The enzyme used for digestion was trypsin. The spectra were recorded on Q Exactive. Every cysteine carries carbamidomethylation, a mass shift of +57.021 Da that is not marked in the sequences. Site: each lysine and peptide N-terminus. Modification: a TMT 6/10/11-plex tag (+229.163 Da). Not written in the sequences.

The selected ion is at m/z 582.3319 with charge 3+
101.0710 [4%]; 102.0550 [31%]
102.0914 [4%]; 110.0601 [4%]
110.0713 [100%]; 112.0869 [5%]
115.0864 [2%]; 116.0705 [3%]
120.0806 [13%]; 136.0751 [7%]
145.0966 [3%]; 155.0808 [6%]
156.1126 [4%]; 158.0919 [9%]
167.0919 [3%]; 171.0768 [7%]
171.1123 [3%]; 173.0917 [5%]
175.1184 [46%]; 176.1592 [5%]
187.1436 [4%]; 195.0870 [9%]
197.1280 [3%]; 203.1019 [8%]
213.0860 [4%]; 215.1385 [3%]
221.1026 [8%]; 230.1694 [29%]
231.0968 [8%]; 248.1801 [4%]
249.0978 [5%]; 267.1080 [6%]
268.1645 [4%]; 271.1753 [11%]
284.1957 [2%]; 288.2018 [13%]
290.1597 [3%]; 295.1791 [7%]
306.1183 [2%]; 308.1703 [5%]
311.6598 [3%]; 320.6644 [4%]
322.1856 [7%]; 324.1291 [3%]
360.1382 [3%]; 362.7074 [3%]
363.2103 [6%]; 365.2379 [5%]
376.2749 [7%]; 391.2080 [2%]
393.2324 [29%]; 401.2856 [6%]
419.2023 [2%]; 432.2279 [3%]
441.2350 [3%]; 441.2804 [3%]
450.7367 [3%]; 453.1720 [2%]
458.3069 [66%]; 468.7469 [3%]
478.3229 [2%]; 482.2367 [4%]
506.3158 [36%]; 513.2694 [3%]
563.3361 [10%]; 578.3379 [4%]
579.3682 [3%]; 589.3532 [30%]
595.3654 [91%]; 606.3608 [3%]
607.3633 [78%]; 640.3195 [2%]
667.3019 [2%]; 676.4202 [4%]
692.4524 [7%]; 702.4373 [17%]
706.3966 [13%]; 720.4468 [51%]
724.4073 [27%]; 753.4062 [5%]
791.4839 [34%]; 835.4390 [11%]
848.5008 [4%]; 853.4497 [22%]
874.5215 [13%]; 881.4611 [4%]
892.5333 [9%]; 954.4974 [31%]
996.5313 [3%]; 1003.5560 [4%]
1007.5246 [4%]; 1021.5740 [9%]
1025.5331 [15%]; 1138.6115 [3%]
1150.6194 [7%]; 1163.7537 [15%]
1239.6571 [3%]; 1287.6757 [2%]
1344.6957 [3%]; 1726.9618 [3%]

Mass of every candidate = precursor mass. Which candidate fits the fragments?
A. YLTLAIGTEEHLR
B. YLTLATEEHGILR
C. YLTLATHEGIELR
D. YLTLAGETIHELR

Final answer: B, YLTLATEEHGILR. Matched ions (b and y): 12 for A, 23 for B, 14 for C and 13 for D.

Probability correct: 0.99
Interpreted peaks:
mz,ion
102.0550,immonium E
110.0713,immonium H
112.0869,immonium R-NH3
136.0751,immonium Y
145.0966,int AT-CO
155.0808,int AT-H2O
158.0919,y_1-NH3
167.0919,int HG-CO
171.1123,int GI
173.0917,int AT
175.1184,y_1
187.1436,int LT-CO
195.0870,int HG
197.1280,int LT-H2O
203.1019,int TE-CO
213.0860,int TE-H2O
215.1385,int LT
230.1694,cleaved tag
231.0968,int TE
249.0978,int EH-H2O
267.1080,int EH
271.1753,y_2-NH3
284.1957,int GIL
288.2018,y_2
306.1183,int EHG-H2O
308.1703,int HGI
324.1291,int EHG
360.1382,int TEE
362.7074,y_6(2+)
365.2379,a_1
393.2324,b_1
401.2856,y_3
441.2804,y_4-NH3
453.1720,int EEHG
458.3069,y_4
468.7469,y_8-H2O(2+)
478.3229,a_2
506.3158,b_2
513.2694,y_9(2+)
578.3379,y_5-NH3
579.3682,a_3
589.3532,b_3-H2O
595.3654,y_5
607.3633,b_3
692.4524,a_4
702.4373,b_4-H2O
706.3966,y_6-H2O
720.4468,b_4
724.4073,y_6
791.4839,b_5
835.4390,y_7-H2O
853.4497,y_7
874.5215,b_6-H2O
892.5333,b_6
954.4974,y_8
1003.5560,b_7-H2O
1007.5246,y_9-H2O
1021.5740,b_7
1025.5331,y_9
1138.6115,y_10
1150.6194,b_8
1239.6571,y_11
1287.6757,b_9
1344.6957,b_10